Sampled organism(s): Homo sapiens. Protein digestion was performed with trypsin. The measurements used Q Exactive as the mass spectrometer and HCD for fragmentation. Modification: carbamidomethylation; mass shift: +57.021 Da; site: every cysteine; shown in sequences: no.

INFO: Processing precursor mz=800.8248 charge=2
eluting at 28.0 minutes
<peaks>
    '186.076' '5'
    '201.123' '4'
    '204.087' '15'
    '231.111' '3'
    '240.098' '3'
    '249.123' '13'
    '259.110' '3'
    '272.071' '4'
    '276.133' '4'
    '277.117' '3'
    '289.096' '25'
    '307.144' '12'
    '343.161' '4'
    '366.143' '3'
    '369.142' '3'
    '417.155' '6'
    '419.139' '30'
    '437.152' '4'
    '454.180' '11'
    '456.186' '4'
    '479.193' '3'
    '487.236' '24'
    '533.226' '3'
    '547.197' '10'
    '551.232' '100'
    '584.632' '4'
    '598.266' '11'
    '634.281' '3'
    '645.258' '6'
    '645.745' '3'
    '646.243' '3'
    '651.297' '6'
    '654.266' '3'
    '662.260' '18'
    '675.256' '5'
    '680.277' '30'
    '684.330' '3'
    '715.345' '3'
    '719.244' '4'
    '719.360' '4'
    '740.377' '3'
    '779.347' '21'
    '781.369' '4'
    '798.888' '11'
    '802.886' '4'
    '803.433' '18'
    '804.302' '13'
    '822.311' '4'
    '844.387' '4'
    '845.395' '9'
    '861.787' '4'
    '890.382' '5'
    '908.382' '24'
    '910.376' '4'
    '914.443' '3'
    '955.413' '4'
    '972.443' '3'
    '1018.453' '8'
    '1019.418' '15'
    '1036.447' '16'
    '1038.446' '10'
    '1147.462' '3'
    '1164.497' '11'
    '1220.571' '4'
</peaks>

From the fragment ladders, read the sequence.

The precursor ion at m/z 800.8248 carries charge 2+, so its neutral mass is 1599.635 Da.

Take water plus a proton (19.018) as the start and read the y series from the C-terminus:
y2 307.144: +288.126 = possibly C(+57.02) + K (order not shown)
y3 454.180: +147.036 = M(+15.99)
y4 551.232: +97.052 = P
y5 680.277: +129.045 = E
y6 779.347: +99.070 = V
y7 908.382: +129.035 = E
y8 1036.447: +128.065 = Q
y9 1164.497: +128.050 = Q
From the final y ion to the whole peptide (MH+): 436.15 = an unread stretch

b series, read from the N-terminus, beginning at a proton (1.007):
b2 277.117: +276.110 = possibly E + F (order not shown)
b3 437.152: +160.035 = C(+57.02)
b ion 822.311: +385.159 = an unread stretch
b ion 1147.462: +325.151 = an unread stretch
MH+ less water exceeds the last b ion by 435.17, corresponding to an unread stretch

Result: [276.110 Da]CQQEVEPM[Oxidation][288.126 Da], incomplete where a mass is shown.

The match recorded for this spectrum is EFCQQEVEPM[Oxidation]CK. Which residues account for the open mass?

EF accounts for the 276.110 gap (calc. 276.111).
C[Carbamidomethyl]K accounts for the 288.126 gap (calc. 288.126).
Its calculated mass is 1599.637 Da, and the precursor gives 1599.635.

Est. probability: 0.99
Fragment annotation: {"551.232": "y4", "680.277": "y5", "419.139": "b3-18", "289.096": "CQ internal", "908.382": "y7", "487.236": "y4-64", "779.347": "y6", "662.260": "y5-18", "1036.447": "y8", "1019.418": "y8-17", "249.123": "a2", "804.302": "b6-18", "307.144": "y2", "454.180": "y3", "1164.497": "y9", "547.197": "b4-18", "1018.453": "y8-18", "417.155": "CQQ internal", "890.382": "y7-18", "675.256": "b5-18", "822.311": "b6", "437.152": "b3", "844.387": "y7-64", "1147.462": "b9", "715.345": "y6-64", "972.443": "y8-64", "654.266": "y10-17^2", "277.117": "b2", "259.110": "b2-18"}